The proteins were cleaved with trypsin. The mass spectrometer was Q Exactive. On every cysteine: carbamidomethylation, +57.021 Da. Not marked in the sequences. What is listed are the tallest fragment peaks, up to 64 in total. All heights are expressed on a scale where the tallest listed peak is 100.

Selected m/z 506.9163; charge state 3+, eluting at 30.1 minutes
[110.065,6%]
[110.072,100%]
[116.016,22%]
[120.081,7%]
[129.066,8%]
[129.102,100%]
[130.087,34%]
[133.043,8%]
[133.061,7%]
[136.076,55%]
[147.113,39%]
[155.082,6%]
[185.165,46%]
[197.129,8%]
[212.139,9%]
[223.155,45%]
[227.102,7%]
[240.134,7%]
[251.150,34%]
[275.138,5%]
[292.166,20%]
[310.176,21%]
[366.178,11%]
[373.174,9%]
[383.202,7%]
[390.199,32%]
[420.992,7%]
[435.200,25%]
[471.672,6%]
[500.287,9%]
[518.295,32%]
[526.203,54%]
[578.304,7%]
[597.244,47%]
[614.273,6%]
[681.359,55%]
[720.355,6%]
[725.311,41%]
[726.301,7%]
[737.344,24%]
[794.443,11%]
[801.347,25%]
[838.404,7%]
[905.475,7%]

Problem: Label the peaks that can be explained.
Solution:
147.113: y1
390.199: y3
518.295: y4
681.359: y5
794.443: y6
251.150: b2
366.178: b3
597.244: b5
725.311: b6
129.102: y1-H2O
130.087: y1-NH3
373.174: y3-NH3
500.287: y4-H2O
905.475: y7-NH3
223.155: a2
292.166: int. YK
110.072: imm. H
133.043: imm. C(cam)
136.076: imm. Y

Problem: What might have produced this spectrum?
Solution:
* HIDCAQIYKNEK [0.99]

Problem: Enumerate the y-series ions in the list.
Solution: y1, y3, y4, y5 and y6.

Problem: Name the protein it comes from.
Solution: NADP-dependent oxidoreductase domain-containing protein (LOC101256514, A0A3Q7I069), residues 47 to 58.

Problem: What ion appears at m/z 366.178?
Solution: Assignment for m/z 366.178: b3, i.e. the first 3 residues (HID), charge 1+.